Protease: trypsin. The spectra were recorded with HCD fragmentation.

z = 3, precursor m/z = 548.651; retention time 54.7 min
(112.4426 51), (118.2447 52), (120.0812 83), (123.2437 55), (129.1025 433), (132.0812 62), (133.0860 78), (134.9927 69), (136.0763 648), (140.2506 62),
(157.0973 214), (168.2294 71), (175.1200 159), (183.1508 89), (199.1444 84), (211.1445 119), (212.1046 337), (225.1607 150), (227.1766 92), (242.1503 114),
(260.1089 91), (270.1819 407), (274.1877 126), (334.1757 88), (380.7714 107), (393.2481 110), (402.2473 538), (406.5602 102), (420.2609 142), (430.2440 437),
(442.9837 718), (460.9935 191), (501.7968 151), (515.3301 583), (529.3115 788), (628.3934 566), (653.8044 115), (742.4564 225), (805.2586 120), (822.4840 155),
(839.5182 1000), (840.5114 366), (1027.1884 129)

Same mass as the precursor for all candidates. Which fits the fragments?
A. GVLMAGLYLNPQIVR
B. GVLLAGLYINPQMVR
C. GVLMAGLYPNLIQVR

GVLMAGLYPNLIQVR, candidate C.

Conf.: very strong, 99%
Fragment assignments:
- 129.1025: a2
- 136.0763: immonium Y
- 157.0973: b2
- 175.1200: y1
- 212.1046: PN internal
- 227.1766: LI internal
- 242.1503: IQ internal
- 260.1089: MAG internal
- 270.1819: b3
- 274.1877: y2
- 334.1757: GLY internal
- 402.2473: y3
- 420.2609: y7++
- 501.7968: y8++
- 515.3301: y4
- 742.4564: y6
- 822.4840: y7-NH3
- 839.5182: y7